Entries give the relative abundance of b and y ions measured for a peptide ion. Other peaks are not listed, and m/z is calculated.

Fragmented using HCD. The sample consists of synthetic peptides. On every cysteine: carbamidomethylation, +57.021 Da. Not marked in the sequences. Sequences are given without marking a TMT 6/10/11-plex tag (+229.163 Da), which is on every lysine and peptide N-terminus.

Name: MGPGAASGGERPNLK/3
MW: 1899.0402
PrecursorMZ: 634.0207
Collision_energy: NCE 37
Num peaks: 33
350.731 190 y_4++
361.211 529 b_1
376.276 320 y_1
418.232 340 b_2
428.782 260 y_5++
489.360 160 y_2
493.303 20 y_6++
515.285 10 b_3
521.814 30 y_7++
550.325 60 y_8++
572.306 140 b_4
593.841 80 y_9++
600.803 380 b_11++
603.403 120 y_3
629.359 140 y_10++
643.344 250 b_5
664.878 70 y_11++
693.389 90 y_12++
700.456 759 y_4
706.351 50 b_13++
714.381 200 b_6
741.915 450 y_13++
762.893 50 b_14++
770.426 999 y_14++
801.413 100 b_7
858.434 70 b_8
915.456 60 b_9
1044.498 100 b_10
1099.642 20 y_8
1186.674 40 y_9
1257.711 40 y_10
1385.770 50 y_12
1539.844 10 y_14

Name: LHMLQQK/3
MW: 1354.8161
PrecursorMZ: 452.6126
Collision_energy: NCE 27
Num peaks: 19
240.660 274 b_2++
252.671 27 y_2++
306.180 753 b_3++
316.700 110 y_3++
343.254 123 b_1
362.723 301 b_4++
373.242 68 y_4++
376.276 725 y_1
426.752 479 b_5++
438.762 55 y_5++
480.313 999 b_2
490.781 82 b_6++
504.334 903 y_2
507.292 27 y_6++
611.354 643 b_3
632.393 671 y_3
724.438 356 b_4
745.477 123 y_4
852.496 55 b_5

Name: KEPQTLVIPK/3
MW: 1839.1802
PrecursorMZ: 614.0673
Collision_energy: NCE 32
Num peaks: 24
237.168 64 y_2++
294.218 13 b_1++
358.739 230 b_2++
376.276 128 y_1
407.265 26 b_3++
471.295 179 b_4++
473.328 999 y_2
521.818 346 b_5++
578.361 602 b_6++
586.413 230 y_3
587.428 77 b_1
627.387 90 y_9++
627.895 819 b_7++
684.437 359 b_8++
685.481 141 y_4
716.471 64 b_2
798.565 51 y_5
899.613 38 y_6
941.582 13 b_4
1042.630 13 b_5
1124.724 51 y_8
1155.714 26 b_6
1254.782 51 b_7
1367.866 51 b_8

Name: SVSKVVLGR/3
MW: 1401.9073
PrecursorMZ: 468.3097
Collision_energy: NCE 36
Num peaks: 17
175.119 549 y_1
232.140 80 y_2
317.202 140 b_1
345.224 100 y_3
416.271 110 b_2
430.784 559 b_4++
444.293 120 y_4
450.813 40 y_6++
480.318 839 b_5++
494.329 190 y_7++
503.303 50 b_3
529.852 999 b_6++
543.361 100 y_5
543.863 190 y_8++
586.394 350 b_7++
614.905 470 b_8++
987.651 30 y_7

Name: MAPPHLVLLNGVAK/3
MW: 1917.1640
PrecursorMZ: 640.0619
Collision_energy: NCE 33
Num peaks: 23
376.276 110 y_1
382.210 999 b_5++
432.248 120 b_2
438.752 849 b_6++
447.313 250 y_2
488.286 749 b_7++
529.301 50 b_3
544.828 350 b_8++
546.381 70 y_3
601.370 40 b_9++
603.403 210 y_4
626.353 20 b_4
658.392 40 b_10++
686.902 60 b_11++
717.446 330 y_5
736.436 10 b_12++
763.412 60 b_5
830.530 190 y_6
876.496 20 b_6
943.614 110 y_7
975.565 10 b_7
1042.682 50 y_8
1155.766 10 y_9

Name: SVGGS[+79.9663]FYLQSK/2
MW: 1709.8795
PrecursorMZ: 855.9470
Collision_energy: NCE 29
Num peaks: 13
317.202 709 b_1
376.276 939 y_1
416.271 679 b_2
463.308 999 y_2
473.292 250 b_3
530.314 310 b_4
591.366 659 y_3
704.450 500 y_4
867.514 350 y_5
1007.444 120 b_7
1014.582 539 y_6
1120.528 100 b_8
1394.692 110 y_10